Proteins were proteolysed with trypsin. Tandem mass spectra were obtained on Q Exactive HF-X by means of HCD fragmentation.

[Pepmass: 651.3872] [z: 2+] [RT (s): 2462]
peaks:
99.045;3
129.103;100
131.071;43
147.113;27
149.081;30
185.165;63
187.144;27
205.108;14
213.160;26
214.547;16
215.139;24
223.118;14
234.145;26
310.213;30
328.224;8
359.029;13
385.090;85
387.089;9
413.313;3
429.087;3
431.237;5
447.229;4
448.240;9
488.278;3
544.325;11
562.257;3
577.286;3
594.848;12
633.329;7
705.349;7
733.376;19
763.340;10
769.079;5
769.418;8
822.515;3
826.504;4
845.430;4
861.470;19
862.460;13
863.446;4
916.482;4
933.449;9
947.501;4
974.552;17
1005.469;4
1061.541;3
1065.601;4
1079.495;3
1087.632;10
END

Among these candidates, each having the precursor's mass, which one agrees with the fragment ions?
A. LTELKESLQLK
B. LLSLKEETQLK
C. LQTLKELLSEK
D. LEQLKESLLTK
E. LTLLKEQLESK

E, which is LTLLKEQLESK. Ion matches (b and y): 5 for A, 2 for B, 3 for C, 2 for D and 12 for E.

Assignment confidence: 0.99
Fragment ions:
y_1-18 129.103
y_1 147.113
a_2 187.144
b_2 215.139
y_2 234.145
b_3-18 310.213
b_3 328.224
y_7(2+) 431.237
y_9(2+) 544.325
y_10(2+) 594.848
y_6 733.376
b_7 826.504
y_7 861.470
y_8 974.552
y_9 1087.632